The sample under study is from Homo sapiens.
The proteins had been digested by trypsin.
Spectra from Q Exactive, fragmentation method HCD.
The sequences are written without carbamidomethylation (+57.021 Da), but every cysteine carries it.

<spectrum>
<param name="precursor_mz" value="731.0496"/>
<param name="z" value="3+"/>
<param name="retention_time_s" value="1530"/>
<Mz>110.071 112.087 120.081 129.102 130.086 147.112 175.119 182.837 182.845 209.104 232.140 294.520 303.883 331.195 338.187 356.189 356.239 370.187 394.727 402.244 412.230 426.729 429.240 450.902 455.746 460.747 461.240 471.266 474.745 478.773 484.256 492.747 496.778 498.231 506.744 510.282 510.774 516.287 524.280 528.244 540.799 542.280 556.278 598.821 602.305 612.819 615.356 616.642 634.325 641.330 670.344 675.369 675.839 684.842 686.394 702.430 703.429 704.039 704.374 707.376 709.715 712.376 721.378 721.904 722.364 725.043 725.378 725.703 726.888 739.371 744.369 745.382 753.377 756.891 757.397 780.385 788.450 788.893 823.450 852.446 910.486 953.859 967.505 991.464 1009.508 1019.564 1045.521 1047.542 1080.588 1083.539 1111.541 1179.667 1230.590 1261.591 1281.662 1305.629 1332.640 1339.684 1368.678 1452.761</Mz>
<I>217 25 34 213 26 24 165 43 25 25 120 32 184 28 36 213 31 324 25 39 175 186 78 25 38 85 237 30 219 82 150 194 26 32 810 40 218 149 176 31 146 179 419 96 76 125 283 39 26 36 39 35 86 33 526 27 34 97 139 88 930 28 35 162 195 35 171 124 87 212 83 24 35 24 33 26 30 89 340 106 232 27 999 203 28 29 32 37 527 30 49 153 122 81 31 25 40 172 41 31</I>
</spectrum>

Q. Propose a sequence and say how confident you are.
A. RINM[+15.9949]AHLCVIGSHAVNGVAR (high)

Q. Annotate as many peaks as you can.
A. 110.071 imm. H, 112.087 imm. R-17, 175.119 y1, 209.104 int AH, 356.239 a3, 370.187 b6(2+), 402.244 y4, 412.230 y8(2+), 426.729 b7(2+), 455.746 y9(2+), 484.256 y10(2+), 498.231 b8-17(2+), 506.744 b8(2+), 516.287 y5, 540.799 y11(2+), 556.278 b9(2+), 602.305 b5, 612.819 b10(2+), 615.356 y6, 641.330 b11(2+), 670.344 y13(2+), 675.369 b6-64, 675.839 b12-18(2+), 684.842 b12(2+), 686.394 y7, 709.715 precursor-64(3+), 725.043 precursor-18(3+), 725.378 precursor-17(3+), 726.888 y14(2+), 739.371 b6, 744.369 b13-18(2+), 753.377 b13(2+), 780.385 b14-17(2+), 788.450 b7-64, 788.893 b14(2+), 823.450 y8, 852.446 b7, 910.486 y9, 967.505 y10, 1009.508 y19-17(2+), 1047.542 b9-64, 1080.588 y11, 1111.541 b9, 1179.667 y12, 1281.662 b11, 1339.684 y13, 1368.678 b12, 1452.761 y14

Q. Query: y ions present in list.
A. y1, y4, y5, y6, y7, y8, y9, y10, y11, y12, y13 and y14.

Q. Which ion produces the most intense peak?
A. Assignment for m/z 967.505: y10, i.e. the last 10 residues (GSHAVNGVAR), charge 1+.

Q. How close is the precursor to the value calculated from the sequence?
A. Expected m/z 731.0494; deviation +0.3 ppm.